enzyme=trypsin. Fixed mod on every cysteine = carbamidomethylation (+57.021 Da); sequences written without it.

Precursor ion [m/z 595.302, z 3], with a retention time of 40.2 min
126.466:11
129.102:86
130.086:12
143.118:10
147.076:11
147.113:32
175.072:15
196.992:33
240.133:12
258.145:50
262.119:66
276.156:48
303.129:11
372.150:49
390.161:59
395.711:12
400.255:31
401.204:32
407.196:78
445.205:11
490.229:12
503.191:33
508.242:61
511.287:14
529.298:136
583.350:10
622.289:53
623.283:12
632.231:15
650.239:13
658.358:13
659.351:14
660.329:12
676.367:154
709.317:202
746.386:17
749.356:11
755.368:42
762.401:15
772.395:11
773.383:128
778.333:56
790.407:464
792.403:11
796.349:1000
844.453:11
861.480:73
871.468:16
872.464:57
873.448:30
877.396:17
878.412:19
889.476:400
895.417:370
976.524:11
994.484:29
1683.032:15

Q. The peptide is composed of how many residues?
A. Its length is 16 residues.

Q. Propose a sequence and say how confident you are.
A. {"KTGLEFNVVSSNTMEK": "confident"}

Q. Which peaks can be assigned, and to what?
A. y7 = 796.35, b7 = 790.41, b8 = 889.48, y8 = 895.42, y6 = 709.32, b6 = 676.37, b5 = 529.30, b7-NH3 = 773.38, y1-H2O = 129.10, y3 = 407.20, a8 = 861.48, internal FN = 262.12, y4 = 508.24, y7-NH3²⁺ = 390.16, y7-H2O = 778.33, y5 = 622.29, y2-H2O = 258.15, y2 = 276.16, y1 = 147.11, internal TGLE = 401.20, b4 = 400.26, y9 = 994.48, b8-H2O = 871.47, internal SS = 175.07, b5-H2O = 511.29, b6-H2O = 658.36, y1-NH3 = 130.09, b7²⁺ = 395.71, y4-H2O = 490.23, b7-H2O = 772.40, internal SS-CO = 147.08, y5-NH3²⁺ = 303.13